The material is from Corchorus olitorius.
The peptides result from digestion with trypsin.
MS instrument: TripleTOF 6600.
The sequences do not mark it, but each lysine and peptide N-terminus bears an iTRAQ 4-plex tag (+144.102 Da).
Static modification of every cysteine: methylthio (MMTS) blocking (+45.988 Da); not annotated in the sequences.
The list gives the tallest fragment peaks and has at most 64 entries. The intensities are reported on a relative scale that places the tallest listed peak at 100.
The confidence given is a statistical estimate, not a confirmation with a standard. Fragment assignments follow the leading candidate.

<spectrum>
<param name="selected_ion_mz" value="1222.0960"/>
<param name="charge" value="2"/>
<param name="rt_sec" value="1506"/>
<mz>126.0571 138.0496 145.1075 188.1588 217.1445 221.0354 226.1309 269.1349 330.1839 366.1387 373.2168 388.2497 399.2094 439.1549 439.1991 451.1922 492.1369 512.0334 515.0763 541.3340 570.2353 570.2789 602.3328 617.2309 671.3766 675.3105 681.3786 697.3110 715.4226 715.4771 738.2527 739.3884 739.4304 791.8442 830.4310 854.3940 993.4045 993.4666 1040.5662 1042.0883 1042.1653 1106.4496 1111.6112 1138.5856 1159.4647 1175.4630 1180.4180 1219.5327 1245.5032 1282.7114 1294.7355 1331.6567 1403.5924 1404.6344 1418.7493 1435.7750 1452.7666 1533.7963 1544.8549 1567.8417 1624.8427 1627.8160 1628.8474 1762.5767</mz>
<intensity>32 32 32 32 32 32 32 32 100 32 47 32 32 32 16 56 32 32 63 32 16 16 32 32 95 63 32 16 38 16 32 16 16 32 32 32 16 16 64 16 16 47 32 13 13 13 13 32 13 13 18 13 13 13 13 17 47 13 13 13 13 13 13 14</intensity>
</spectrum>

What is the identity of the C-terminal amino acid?
Arginine, written R.

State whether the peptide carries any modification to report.
No modifications to list.

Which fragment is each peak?
373.2168 y3+ | 602.3328 y5+ | 715.4226 y6+ | 830.4310 y7+ | 1040.5662 y9+ | 1111.6112 y10+ | 1452.7666 y13+ | 1567.8417 y14+ | 1624.8427 y15+ | 330.1839 b2+ | 675.3105 b5+ | 1219.5327 b11+ | 1403.5924 b13+ | 1435.7750 y13-NH3+ | 188.1588 a1+ | 451.1922 a3+ | 145.1075 cleaved tag

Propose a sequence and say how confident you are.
{"ANCPVSGGDNNLAPLDIQTPTR": "99%"}

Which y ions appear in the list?
y3, y5, y6, y7, y9, y10, y13, y14 and y15.

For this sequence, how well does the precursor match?
m/z calculated: 1222.0949. Resulting error: +0.9 ppm.